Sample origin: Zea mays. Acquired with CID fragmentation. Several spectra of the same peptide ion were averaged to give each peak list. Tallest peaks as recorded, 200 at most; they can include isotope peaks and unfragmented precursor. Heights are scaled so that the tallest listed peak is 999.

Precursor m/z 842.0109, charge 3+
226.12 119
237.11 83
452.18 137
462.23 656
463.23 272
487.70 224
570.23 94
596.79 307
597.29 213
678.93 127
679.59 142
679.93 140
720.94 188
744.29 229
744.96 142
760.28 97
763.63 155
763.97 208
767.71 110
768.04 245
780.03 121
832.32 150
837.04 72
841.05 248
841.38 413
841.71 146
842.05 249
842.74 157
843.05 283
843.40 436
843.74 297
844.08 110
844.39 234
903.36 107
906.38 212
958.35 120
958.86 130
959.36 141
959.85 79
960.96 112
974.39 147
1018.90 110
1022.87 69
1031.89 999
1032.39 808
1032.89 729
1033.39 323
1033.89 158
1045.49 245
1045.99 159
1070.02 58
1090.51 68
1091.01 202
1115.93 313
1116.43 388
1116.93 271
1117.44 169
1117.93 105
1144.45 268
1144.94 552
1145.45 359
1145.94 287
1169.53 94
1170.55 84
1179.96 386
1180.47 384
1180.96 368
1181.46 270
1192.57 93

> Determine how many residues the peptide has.
The peptide has 23 residues.

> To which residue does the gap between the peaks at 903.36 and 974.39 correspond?
Gap 71.03: alanine (A), residue mass 71.04.

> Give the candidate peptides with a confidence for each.
HDVMSFDAADEDDAVHC(cam)FPAGAF - 0.99

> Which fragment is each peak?
226.12 = int. PAG | 237.11 = y2 | 452.18 = b8(2+) | 462.23 = y5 | 463.23 = y5 isotope | 487.70 = b9(2+) | 570.23 = b5 | 760.28 = b14(2+) | 832.32 = b7 | 903.36 = b8 | 906.38 = y8 | 958.35 = b17(2+) | 958.86 = b17(2+) isotope | 959.36 = b17(2+) 2nd isotope | 959.85 = b17(2+) 3rd isotope | 974.39 = b9 | 1022.87 = b18-18(2+) | 1031.89 = b18(2+) | 1032.39 = b18(2+) isotope | 1032.89 = b18(2+) 2nd isotope | 1033.39 = b18(2+) 3rd isotope | 1115.93 = b20(2+) | 1116.43 = b20(2+) isotope | 1116.93 = b20(2+) 2nd isotope | 1117.44 = b20(2+) 3rd isotope | 1144.45 = b21(2+) | 1144.94 = b21(2+) isotope | 1145.45 = b21(2+) 2nd isotope | 1145.94 = b21(2+) 3rd isotope | 1179.96 = b22(2+) | 1180.47 = b22(2+) isotope | 1180.96 = b22(2+) 2nd isotope | 1181.46 = b22(2+) 3rd isotope

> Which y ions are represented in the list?
y2, y5 and y8.

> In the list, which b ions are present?
b5, b7, b8, b9, b14, b17, b18, b20, b21 and b22.